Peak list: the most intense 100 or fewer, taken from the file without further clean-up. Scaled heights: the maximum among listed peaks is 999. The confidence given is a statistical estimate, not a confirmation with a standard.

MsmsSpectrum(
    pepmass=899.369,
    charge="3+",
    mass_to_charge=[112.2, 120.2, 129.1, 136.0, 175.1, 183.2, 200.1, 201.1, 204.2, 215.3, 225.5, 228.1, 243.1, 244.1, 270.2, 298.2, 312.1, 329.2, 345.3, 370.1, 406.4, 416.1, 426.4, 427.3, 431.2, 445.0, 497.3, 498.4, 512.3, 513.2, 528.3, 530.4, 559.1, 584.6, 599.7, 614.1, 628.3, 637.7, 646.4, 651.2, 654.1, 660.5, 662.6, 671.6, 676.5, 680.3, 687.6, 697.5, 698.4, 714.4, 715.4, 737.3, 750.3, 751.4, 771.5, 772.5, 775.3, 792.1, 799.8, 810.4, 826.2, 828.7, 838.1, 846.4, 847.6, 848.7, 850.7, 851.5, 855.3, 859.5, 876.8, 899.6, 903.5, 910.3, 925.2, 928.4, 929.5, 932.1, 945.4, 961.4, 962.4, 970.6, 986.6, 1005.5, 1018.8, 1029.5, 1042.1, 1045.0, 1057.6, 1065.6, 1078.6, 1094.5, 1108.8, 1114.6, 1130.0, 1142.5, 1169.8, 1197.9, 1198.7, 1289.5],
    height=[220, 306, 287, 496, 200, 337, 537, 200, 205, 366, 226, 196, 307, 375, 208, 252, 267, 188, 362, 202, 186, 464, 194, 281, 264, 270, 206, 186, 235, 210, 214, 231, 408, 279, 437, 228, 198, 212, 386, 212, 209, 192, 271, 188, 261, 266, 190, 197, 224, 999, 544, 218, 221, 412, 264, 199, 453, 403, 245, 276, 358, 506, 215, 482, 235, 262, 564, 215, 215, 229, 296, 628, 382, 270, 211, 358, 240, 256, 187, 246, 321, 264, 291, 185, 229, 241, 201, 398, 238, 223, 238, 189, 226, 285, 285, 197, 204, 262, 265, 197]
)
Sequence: IEDS[+79.9663]EPHIPLIDDT[+79.9663]DAEDDAPTK 0.99
Modifications: phosphorylation on S4 and phosphorylation on T14
Theoretical neutral mass: 2695.0827 Da
Protein match: Plasma membrane calcium-transporting ATPase 1 (ATP2B1, P20020)
Order taken from the database: I1-E2, D3-H7, L10-D13, D18-A20, P21-K23
Fragment ions:
- a(2), 215.3
- b(2), 243.1
- y(3), 345.3
- b(4)-H3PO4, 427.3
- b(7)++, 445.0
- b(11)-H3PO4++, 614.1
- y(6)-H2O, 628.3
- y(6), 646.4
- b(12)-H3PO4++, 671.6
- y(7), 775.3
- y(14)++, 799.8
- y(8), 846.4
- y(8) iso1, 847.6
- y(15)++, 848.7
- b(14)-H2O++, 859.5
- b(8)-H3PO4, 903.5
- y(9), 961.4
- y(10), 1142.5

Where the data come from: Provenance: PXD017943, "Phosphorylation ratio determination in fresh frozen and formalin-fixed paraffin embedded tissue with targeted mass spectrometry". The sample originates from Homo sapiens. The instrument used was Orbitrap Fusion Lumos. Fragment masses are of low resolution, good to about 0.5 m/z.